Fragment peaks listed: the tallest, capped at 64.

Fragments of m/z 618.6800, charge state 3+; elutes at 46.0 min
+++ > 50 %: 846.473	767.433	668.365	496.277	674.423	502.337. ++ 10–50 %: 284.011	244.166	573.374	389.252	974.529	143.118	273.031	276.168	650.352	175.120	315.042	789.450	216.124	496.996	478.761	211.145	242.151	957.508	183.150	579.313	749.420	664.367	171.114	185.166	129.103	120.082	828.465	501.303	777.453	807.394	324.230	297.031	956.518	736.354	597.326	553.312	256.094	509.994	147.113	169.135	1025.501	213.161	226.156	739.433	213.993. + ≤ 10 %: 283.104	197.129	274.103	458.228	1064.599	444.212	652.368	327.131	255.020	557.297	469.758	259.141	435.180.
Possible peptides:
  PLLGDTAVIQGDTALITR | 90%
Elemental formula: C81H140N22O27; Error: -4.1 ppm; Explained intensity: 67%; Species: Homo sapiens; Observed mass: 1853.018 Da; Order taken from the database: P1-L2, G4-D5
Peak labels: y1 +R = 175.120; y2 +T = 276.168; y3 +I = 389.252; y4 +L = 502.337; y5 +A = 573.374; y6 +T = 674.423; y7 +D = 789.450; y8 +G = 846.473; y9 +Q = 974.529; b2 +PL = 211.145; b3 +L = 324.230; b5 +GD = 496.277; b6 +T = 597.326; b7 +A = 668.365; b8 +V = 767.433; y2-NH3 = 259.141; y8-H2O = 828.465; y9-H2O = 956.518; y9-NH3 = 957.508; y9-H2O++ = 478.761; b6-H2O = 579.313; b7-H2O = 650.352; b8-H2O = 749.420; a2 = 183.150; a8 = 739.433; LG-CO internal = 143.118; LG internal = 171.114; VI-CO internal = 185.166; VI internal = 213.161; IQ internal = 242.151; GDT-H2O internal = 256.094; GDT internal = 274.103

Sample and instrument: The analysed material came from Homo sapiens. Fragmentation: HCD.